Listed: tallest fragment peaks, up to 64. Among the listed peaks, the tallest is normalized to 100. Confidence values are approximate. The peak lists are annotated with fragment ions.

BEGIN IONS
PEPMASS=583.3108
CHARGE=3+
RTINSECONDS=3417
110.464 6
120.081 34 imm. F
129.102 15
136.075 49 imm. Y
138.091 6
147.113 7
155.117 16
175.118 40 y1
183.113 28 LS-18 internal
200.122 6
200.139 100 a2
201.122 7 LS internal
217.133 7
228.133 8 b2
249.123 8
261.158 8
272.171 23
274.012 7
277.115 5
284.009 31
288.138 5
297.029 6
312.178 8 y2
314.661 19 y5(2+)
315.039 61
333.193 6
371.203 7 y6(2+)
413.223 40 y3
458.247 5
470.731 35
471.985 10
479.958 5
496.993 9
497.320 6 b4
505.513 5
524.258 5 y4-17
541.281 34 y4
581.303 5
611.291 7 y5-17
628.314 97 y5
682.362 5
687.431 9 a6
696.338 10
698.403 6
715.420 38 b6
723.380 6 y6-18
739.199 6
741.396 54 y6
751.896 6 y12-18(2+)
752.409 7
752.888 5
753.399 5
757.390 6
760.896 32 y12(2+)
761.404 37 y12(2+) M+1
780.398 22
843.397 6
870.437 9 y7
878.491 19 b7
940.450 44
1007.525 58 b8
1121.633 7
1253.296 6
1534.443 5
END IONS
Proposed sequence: NLLRAFYELSQTHR
Probability correct: 99%
PTMs: none | Molecular formula: C78H122N24O22 | Calculated mass: 1746.9166 Da | Intensity explained: 63% | Protein: PRKCA-binding protein (PICK1, Q9NRD5) | Protein's organism: Homo sapiens | Order not shown by the fragments: N1-L2, L3-R4, A5-F6

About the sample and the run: The sample is from Homo sapiens. The proteins had been digested by trypsin. Method used for fragmentation: HCD.